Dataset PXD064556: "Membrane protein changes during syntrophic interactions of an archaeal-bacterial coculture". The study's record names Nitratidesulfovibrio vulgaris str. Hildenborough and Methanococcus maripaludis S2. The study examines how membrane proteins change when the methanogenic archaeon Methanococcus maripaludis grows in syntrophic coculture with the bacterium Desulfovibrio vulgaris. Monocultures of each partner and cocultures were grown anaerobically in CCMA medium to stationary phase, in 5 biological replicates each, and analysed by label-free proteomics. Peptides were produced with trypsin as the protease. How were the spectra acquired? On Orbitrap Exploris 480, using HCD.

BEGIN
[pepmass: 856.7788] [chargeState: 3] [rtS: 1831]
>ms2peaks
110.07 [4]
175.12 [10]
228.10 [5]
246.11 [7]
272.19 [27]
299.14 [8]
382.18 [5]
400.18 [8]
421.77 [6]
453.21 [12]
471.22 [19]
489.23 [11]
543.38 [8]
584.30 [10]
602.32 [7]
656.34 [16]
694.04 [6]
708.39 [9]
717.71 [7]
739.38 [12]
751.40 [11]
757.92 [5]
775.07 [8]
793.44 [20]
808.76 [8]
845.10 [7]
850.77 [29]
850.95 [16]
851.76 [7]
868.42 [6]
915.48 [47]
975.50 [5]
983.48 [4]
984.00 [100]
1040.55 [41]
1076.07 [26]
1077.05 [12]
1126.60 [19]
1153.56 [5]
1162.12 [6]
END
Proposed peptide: SGTATALHEDAVSGSAAAEALDLVRR (confidence 0.99)
Modified residues: none; Formula: C106H178N34O40; Monoisotopic mass: 2567.2940 Da; Precursor mass error: +8.0 ppm; Protein match: Glu/Leu/Phe/Val dehydrogenase family protein (DVU_0964, Q72DG5); Position in protein: 7-32; Species: Nitratidesulfovibrio vulgaris; Precursor neutral mass: 2567.315 Da; Stretches of unproven order: S1-T3, S13-E19, A20-D22, L23-R25
Fragment ions:
immonium H 110.07
y1 175.12
b3-H2O 228.10
b3 246.11
y4^2+ 272.19
b4-H2O 299.14
b5-H2O 400.18
y7^2+ 421.77
b6-H2O 471.22
b6 489.23
y4 543.38
b7-H2O 584.30
b7 602.32
y14^2+ 708.39
b8 739.38
y15^2+ 757.92
y23^3+ 775.07
y16^2+ 793.44
precursor-H2O^3+ 850.77
y17^2+ 850.95
b9 868.42
y18^2+ 915.48
y19-NH3^2+ 975.50
y19^2+ 984.00
y20^2+ 1040.55
y21^2+ 1076.07
y22^2+ 1126.60
b12 1153.56
y23^2+ 1162.12